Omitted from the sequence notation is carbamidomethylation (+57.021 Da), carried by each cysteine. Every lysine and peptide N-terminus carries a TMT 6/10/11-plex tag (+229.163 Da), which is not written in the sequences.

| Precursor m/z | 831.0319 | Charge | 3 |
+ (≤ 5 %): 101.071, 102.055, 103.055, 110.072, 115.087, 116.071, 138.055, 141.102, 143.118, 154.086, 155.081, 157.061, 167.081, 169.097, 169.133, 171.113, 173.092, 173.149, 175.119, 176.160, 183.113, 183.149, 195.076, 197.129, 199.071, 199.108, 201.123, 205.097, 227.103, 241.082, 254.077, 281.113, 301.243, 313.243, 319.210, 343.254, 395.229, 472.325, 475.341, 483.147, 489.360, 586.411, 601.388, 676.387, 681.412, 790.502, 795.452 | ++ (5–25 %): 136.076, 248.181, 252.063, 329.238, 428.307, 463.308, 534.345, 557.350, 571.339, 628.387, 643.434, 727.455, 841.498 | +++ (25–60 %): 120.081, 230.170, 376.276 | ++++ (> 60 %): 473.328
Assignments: 376.276 y1 +K; 473.328 y2 +P; 586.411 y3 +I; 643.434 y4 +G; 790.502 y5 +F; 329.238 b1 +V; 428.307 b2 +V; 557.350 b3 +E; 628.387 b4 +A; 727.455 b5 +V; 841.498 b6 +N; 301.243 a1; 143.118 internal-AV-CO; 171.113 internal-AV; 205.097 internal-FG; 102.055 E immonium; 120.081 F immonium; 230.170 tag ion
Peptide: VVEAVNS[Phospho]DS[Phospho]DS[Phospho]EFGIPK
How sure: 99%
Competing matches: none
Modified residues: phosphorylation on S7, phosphorylation on S9 and phosphorylation on S11; Formula: C93[13C]8H164N21[15N]2O43P3; Monoisotopic mass: 2490.0775 Da; Mass error: -1.5 ppm; Explained intensity: 66%; Species: Homo sapiens; Order taken from the database: S7-E12

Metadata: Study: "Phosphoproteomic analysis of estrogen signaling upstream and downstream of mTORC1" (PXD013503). The origin of the sample is Homo sapiens. Cells digested with trypsin, TMT-labelled, phosphopeptide-enriched and fractionated; LC-MS/MS on a Q Exactive. Experimental condition: strain: MCF-7; material: cells; mixed conditions: estrogen; estrogen plus rapamycin. Instrument = Q Exactive.